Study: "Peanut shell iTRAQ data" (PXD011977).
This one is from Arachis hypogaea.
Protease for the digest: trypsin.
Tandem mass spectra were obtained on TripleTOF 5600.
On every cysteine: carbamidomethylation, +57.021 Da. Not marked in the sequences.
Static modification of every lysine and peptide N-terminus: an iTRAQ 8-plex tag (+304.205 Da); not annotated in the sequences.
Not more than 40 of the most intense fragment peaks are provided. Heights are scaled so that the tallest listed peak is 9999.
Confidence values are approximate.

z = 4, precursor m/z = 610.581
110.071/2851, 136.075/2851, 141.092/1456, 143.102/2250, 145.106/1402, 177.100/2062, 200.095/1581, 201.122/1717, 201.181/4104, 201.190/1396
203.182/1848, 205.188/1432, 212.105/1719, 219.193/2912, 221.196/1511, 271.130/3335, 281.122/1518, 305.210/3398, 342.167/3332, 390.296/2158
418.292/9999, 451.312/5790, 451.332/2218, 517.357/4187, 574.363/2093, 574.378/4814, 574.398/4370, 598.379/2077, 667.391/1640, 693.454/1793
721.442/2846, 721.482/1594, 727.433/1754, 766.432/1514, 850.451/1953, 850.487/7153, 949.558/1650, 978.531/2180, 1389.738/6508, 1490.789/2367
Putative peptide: IVGFEVTPNSINHEFK, probability 0.99
Formula: C98[13C]14H175N27[15N]2O31 | Explained intensity: 56% | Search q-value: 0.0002 | Observed mass: 2438.295 Da
Fragment ions:
110.071 → immonium H
201.122 → int. VT
305.210 → intact tag
390.296 → a(1)
418.292 → b(1)
451.312 → y(1)
517.357 → b(2)
574.378 → b(3)
598.379 → y(2)
693.454 → a(4)
721.442 → b(4)
727.433 → y(3)
850.487 → b(5)
949.558 → b(6)
978.531 → y(5)
1389.738 → y(9)
1490.789 → y(10)